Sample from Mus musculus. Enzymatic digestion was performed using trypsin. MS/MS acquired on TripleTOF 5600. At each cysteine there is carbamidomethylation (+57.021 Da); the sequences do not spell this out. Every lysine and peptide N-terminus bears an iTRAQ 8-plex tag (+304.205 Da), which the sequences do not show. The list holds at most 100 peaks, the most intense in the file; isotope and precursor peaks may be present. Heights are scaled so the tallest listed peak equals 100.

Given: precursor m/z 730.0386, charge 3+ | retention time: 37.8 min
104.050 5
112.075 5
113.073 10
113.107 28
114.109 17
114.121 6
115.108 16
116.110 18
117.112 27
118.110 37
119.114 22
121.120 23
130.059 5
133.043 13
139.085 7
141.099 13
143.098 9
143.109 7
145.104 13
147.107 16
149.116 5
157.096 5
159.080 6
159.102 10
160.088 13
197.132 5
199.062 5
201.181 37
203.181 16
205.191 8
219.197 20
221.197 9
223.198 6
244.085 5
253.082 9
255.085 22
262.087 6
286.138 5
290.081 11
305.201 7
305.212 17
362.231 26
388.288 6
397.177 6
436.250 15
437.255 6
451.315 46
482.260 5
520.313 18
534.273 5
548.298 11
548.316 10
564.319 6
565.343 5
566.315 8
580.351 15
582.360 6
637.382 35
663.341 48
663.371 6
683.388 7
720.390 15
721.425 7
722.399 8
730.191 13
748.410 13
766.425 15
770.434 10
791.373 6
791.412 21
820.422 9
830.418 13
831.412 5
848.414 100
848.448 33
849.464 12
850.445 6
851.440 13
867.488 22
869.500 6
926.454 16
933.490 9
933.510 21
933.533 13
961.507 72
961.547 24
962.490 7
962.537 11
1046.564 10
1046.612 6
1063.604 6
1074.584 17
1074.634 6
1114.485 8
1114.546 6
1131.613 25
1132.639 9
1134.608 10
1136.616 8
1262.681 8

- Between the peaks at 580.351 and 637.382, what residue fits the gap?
  The distance between the peaks is 57.031, which fits the residue mass of glycine (G), 57.021.

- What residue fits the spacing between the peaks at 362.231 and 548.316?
  The interval measures 186.085 and matches tryptophan (W), residue mass 186.079.

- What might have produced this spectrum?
  GWDQGLLGMCEGEK
Probability correct: 0.99

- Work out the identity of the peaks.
  104.050 imm M, 113.107 reporter, 114.109 reporter, 114.121 reporter, 115.108 reporter, 116.110 reporter, 117.112 reporter, 118.110 reporter, 119.114 reporter, 121.120 reporter, 133.043 imm C(cam), 305.212 intact tag, 362.231 b1, 451.315 y1, 520.313 a2, 548.316 b2, 580.351 y2, 637.382 y3, 663.341 b3, 748.410 y4-18, 766.425 y4, 791.412 b4, 820.422 a5, 830.418 b5-18, 848.414 b5, 926.454 y5, 933.510 a6, 961.507 b6, 1074.584 b7, 1131.613 b8

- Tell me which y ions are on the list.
  y1, y2, y3, y4 and y5.